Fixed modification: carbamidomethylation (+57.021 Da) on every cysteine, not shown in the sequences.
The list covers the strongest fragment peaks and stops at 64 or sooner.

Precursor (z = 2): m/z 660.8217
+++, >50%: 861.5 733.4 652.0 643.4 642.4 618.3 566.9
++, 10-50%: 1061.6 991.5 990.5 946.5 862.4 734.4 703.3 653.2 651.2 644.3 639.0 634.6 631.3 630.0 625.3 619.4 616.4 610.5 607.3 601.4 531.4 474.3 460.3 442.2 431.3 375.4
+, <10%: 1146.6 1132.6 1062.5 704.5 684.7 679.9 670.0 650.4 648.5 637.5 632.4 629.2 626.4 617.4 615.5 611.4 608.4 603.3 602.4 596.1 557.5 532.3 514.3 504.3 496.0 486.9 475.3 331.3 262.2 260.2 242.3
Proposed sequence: TSAAEKDNEISR [firm, 99%]
Mods: none; Theoretical neutral mass: 1319.6317 Da; Precursor mass error: -2.2 ppm; Backbone bonds with an ion: 11 of 11; Measured neutral mass: 1319.629 Da; Order not shown by the fragments: none
Peak assignments: 262.2 y2, 375.4 y3, 504.3 y4, 618.3 y5, 733.4 y6, 861.5 y7, 431.3 y7^2+, 990.5 y8, 496.0 y8^2+, 1061.6 y9, 531.4 y9^2+, 1132.6 y10, 566.9 y10^2+, 610.5 y11^2+, 260.2 b3, 331.3 b4, 460.3 b5, 703.3 b7, 946.5 b9, 1146.6 b11, 486.9 y8-H2O^2+, 242.3 b3-H2O, 442.2 b5-H2O, 601.4 y11-H2O^2+ or y5-NH3, 652.0 precursor-H2O^2+, 619.4 y5 isotope, 704.5 b7 isotope, 734.4 y6 isotope, 862.4 y7 isotope, 991.5 y8 isotope, 1062.5 y9 isotope

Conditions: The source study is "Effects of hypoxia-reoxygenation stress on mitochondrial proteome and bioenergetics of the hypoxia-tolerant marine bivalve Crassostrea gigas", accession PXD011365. The sample was obtained from Magallana gigas. Conditions of this sample: material: gill mitochondria; extract: phosphoprotein-enriched mitochondrial proteins. Enzymatic digestion was performed using trypsin. Fragment tolerance: 0.5 m/z.